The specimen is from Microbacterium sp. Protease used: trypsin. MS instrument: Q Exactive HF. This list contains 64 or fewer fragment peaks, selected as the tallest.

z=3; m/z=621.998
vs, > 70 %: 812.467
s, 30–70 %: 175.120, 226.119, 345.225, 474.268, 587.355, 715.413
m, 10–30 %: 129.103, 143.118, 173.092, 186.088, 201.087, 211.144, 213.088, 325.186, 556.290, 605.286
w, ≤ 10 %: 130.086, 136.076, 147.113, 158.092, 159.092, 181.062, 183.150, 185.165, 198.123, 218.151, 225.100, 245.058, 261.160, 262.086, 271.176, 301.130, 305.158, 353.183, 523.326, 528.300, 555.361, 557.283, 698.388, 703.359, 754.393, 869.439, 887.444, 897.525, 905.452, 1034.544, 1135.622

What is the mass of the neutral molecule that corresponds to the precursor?
Using (m/z − 1.00728) × 3, the mass is 1862.972 Da.

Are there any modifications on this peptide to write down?
No reportable modification.

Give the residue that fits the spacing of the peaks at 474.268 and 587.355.
The residue matching the gap of 113.087 is leucine or isoleucine (L/I), residue mass 113.084.

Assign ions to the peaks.
- y1 +R, 175.120
- y3 +GL, 345.225
- y4 +E, 474.268
- y5 +L, 587.355
- y6 +Q, 715.413
- y7 +P, 812.467
- b5, 556.290
- b6 +F, 703.359
- b8 +TT, 905.452
- y1-NH3, 158.092
- y2-NH3, 271.176
- y6-NH3, 698.388
- b8-H2O, 887.444
- internal PQ-CO, 198.123
- internal SH, 225.100
- internal PQ, 226.119

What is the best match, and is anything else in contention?
LASHFFTTFPQLEGLR
Est. probability: 0.99
Lower-ranked matches: none

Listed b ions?
b5, b6 and b8.

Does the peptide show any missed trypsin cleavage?
No missed cleavages.

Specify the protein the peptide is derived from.
FAD-dependent oxidoreductase (F6W70_01855, A0AAD3X4I5, Microbacterium maritypicum), residues 337 to 352; it is shared, with other genes numbering 3.

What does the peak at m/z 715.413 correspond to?
m/z 715.413 represents y6, namely the last 6 residues (QLEGLR), charge 1+.